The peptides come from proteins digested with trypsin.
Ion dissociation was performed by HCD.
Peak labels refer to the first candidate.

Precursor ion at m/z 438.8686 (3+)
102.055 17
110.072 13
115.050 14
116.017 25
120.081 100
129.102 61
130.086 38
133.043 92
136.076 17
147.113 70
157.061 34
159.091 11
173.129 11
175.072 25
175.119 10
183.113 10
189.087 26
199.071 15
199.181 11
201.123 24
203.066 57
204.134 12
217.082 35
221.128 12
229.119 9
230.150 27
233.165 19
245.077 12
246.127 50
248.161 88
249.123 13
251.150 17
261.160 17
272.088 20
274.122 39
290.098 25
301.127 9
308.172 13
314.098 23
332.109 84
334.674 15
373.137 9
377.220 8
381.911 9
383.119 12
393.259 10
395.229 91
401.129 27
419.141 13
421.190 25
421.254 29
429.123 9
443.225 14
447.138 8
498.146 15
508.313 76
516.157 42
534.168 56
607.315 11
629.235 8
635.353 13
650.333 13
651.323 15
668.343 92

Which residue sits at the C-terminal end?
Lysine (K)

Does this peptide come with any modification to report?
Yes, the following: carbamidomethylation on C7.

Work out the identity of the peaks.
- immonium E, 102.055
- immonium F, 120.081
- y1-H2O, 129.102
- y1-NH3, 130.086
- immonium C(cam), 133.043
- y1, 147.113
- a2, 175.072
- int. SE-CO, 189.087
- int. SE-H2O, 199.071
- int. DI-CO, 201.123
- b2, 203.066
- int. SE, 217.082
- int. FT-CO, 221.128
- int. DI, 229.119
- y2-H2O, 230.150
- int. LF-CO, 233.165
- int. ED, 245.077
- int. IC[+57.0215]-CO, 246.127
- y2, 248.161
- int. FT, 249.123
- int. LF, 261.160
- b3-H2O, 272.088
- int. IC[+57.0215], 274.122
- b3, 290.098
- int. DSE-H2O, 314.098
- int. DSE, 332.109
- y5²⁺, 334.674
- y3-H2O, 377.220
- y3, 395.229
- b4-H2O, 401.129
- b4, 419.141
- int. C[+57.0215]LF, 421.190
- int. DSED, 447.138
- y4, 508.313
- b5-H2O, 516.157
- b5, 534.168
- y5-H2O, 650.333
- y5-NH3, 651.323
- y5, 668.343

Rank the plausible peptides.
SDSEDIC[+57.0215]LFTK, firm

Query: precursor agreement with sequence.
We calculate m/z 438.8676, so the error is +2.3 ppm.

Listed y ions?
y1, y2, y3, y4 and y5.

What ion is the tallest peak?
It is immonium F at m/z 120.081: the immonium ion of phenylalanine.